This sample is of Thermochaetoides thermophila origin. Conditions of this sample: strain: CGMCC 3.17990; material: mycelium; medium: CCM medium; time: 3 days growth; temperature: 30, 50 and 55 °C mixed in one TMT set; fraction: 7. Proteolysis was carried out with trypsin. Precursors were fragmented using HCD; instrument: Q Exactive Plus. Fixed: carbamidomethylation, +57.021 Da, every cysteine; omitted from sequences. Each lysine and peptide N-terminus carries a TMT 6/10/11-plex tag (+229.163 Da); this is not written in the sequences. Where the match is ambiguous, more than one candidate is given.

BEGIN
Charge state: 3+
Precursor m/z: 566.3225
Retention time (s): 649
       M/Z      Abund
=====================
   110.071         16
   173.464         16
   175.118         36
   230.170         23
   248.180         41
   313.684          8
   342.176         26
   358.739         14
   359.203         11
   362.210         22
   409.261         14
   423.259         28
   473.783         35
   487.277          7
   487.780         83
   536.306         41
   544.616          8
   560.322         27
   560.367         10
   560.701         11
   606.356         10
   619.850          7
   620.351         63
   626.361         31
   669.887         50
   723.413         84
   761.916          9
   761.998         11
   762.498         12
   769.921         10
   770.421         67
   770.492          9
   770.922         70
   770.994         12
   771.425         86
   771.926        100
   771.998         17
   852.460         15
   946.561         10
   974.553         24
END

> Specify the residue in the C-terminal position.
Arginine (R)

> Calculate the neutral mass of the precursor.
Take the m/z, subtract 1.00728, multiply what remains by 3, and you get 1695.946 Da.

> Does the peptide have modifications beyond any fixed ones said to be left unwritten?
No modification to report.

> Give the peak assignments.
[(175.118, "y1 +R"), (359.203, "y3 +PS"), (626.361, "y6 +PAV"), (313.684, "y6^2"), (723.413, "y7 +P"), (362.210, "y7^2"), (852.460, "y8 +E"), (358.739, "b2^2 +KE"), (423.259, "b3^2 +E"), (974.553, "b4 +E"), (487.780, "b4^2"), (536.306, "b5^2 +P"), (620.351, "b7^2 +PA"), (669.887, "b8^2 +V"), (342.176, "y3-17"), (946.561, "a4"), (560.322, "parent-18^3"), (230.170, "tag ion")]

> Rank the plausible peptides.
1) KEEEPPAVPSR (high)

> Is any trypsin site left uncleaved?
1 missed, following K1.

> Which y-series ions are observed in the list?
y1, y3, y6, y7 and y8.

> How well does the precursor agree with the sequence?
With a calculated m/z of 566.3260, the error comes to -6.2 ppm.

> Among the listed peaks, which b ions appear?
b2, b3, b4, b5, b7 and b8.